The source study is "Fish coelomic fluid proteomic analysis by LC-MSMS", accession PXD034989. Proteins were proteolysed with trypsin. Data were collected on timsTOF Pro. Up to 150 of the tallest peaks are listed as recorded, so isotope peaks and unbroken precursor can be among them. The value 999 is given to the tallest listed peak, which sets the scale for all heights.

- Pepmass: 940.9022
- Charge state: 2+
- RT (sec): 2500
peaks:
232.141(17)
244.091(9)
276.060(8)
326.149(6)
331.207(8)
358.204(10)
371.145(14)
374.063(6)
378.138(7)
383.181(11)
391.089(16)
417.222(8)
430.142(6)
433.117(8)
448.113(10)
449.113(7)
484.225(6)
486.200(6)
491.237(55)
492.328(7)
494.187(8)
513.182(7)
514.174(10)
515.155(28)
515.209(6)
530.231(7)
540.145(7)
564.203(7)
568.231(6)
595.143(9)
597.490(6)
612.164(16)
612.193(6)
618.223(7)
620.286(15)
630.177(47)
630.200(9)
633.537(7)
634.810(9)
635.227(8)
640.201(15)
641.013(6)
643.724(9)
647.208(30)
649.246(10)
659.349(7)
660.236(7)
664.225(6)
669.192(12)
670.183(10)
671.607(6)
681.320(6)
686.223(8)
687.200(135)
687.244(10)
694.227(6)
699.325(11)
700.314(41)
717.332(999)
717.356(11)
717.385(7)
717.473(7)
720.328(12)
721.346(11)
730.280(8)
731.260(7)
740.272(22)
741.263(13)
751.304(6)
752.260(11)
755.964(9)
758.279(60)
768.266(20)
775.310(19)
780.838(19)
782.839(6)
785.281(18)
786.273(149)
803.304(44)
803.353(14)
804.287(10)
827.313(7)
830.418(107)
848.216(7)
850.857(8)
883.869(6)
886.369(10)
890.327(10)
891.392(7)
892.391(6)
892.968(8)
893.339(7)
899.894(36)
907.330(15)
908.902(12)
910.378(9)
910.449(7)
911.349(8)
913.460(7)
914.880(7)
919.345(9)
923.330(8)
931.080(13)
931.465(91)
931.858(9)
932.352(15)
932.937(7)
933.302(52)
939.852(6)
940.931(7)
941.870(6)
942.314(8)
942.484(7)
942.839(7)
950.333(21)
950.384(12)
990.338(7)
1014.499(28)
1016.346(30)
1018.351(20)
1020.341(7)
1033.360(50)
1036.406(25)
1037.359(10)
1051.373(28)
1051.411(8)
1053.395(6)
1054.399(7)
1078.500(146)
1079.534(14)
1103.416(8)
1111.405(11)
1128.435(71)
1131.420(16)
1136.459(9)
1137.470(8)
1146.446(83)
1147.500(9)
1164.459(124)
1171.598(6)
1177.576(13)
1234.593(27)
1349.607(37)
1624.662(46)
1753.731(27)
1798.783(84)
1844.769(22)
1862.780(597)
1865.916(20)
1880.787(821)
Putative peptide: QQC[+57.0215]DDGVM[+15.9949]TLPEC[+57.0215]VGR
Probability correct: 99%
Modifications: carbamidomethylation on C3, oxidation on M8 and carbamidomethylation on C13 | Error: +1.9 ppm | Share of listed intensity explained: 64% | Measured neutral mass: 1879.790 Da
Labelled peaks: 232.141 is y2, 331.207 is y3, 391.089 is int(C[+57.0215]DD), 448.113 is int(C[+57.0215]DDG), 486.200 is int(PEC[+57.0215]V), 491.237 is y4, 514.174 is b4-H2O, 515.155 is b4-NH3, 620.286 is y5, 630.177 is b5-NH3, 647.208 is b5, 686.223 is b6-H2O, 687.200 is b6-NH3, 699.325 is y6-H2O, 700.314 is y6-NH3, 717.332 is y6, 785.281 is b7-H2O, 786.273 is b7-NH3, 803.304 is b7, 830.418 is y7, 908.902 is parent-CH4SO²⁺, 913.460 is y8-H2O, 931.465 is y8, 933.302 is b8-NH3, 950.333 is b8, 1014.499 is y9-CH4SO, 1033.360 is b9-H2O, 1051.373 is b9, 1078.500 is y9, 1146.446 is b10-H2O, 1164.459 is b10, 1177.576 is y10, 1234.593 is y11, 1349.607 is y12, 1624.662 is y14, 1880.787 is parent